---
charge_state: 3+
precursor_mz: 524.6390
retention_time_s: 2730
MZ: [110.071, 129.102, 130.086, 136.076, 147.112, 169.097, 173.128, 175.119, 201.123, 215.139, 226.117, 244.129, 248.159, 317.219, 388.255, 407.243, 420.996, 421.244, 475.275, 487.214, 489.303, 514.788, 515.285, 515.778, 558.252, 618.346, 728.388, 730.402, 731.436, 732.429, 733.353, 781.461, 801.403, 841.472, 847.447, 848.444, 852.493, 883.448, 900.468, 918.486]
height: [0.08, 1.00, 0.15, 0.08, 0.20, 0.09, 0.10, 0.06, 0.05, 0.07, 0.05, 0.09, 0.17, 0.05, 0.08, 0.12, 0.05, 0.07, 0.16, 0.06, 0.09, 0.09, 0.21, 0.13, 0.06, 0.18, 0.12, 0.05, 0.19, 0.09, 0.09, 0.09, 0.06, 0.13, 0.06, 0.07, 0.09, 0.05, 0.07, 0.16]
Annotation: [(147.112, "y1"), (317.219, "y3"), (388.255, "y4"), (489.303, "y5"), (618.346, "y6"), (731.436, "y7"), (728.388, "b6"), (841.472, "b7"), (421.244, "b7++"), (129.102, "y1-H2O"), (130.086, "y1-NH3"), (226.117, "int(TAA-H2O)"), (244.129, "int(TAA)"), (487.214, "int(DKQD)")]
Proposed peptide: LKDKQDILETAAVK
ID confidence: almost certain
PTMs: none | Error: +1.4 ppm | Matched intensity: 51% | Bond coverage: 7 of 13 | Source protein: Lon protease (lon, A0ABM5LZH6) | Organism: Bacillus atrophaeus | Precursor neutral mass: 1570.895 Da | Order not fixed by the main ion series: L1-D6, A12-V13

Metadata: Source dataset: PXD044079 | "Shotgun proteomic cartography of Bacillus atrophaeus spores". The sample was prepared from Bacillus atrophaeus ATCC 9372. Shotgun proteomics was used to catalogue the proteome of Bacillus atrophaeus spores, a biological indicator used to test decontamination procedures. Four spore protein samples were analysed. Sample details: strain: ATCC 9372; material: spores; extract: SDS-PAGE single band, trypsin digest. The proteins were cleaved with trypsin. The data come from Q Exactive HF.